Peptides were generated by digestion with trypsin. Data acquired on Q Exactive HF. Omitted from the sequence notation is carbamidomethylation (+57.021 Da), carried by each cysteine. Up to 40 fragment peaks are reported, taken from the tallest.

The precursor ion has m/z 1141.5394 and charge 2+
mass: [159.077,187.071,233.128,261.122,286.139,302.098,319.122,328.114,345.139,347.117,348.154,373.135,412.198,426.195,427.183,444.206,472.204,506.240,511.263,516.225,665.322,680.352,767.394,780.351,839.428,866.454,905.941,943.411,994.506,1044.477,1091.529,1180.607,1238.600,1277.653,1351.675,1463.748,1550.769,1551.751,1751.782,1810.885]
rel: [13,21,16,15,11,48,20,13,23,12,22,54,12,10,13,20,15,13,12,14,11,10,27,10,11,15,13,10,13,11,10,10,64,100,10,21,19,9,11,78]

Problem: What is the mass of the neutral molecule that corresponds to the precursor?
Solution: Computed: 2281.064 Da. Method: (m/z − 1.00728) × 2.

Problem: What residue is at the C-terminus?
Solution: The residue is lysine (K).

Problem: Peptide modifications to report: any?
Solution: Modifications to report: none.

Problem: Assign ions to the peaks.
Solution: 680.352 = y5, 767.394 = y6, 866.454 = y7, 994.506 = y8, 1180.607 = y9, 1277.653 = y10, 1463.748 = y11, 1550.769 = y12, 1810.885 = y14, 905.941 = y14++, 187.071 = b2, 302.098 = b3, 373.135 = b4, 472.204 = b5, 159.077 = a2, 345.139 = a4, 444.206 = a5, 233.128 = int(PY-CO), 261.122 = int(PY), 286.139 = int(DAV), 348.154 = int(PYS), 412.198 = int(PWQ), 511.263 = int(PWQV)

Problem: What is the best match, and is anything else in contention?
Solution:
  GEDAVPYSWPWQVSLQYEK	99%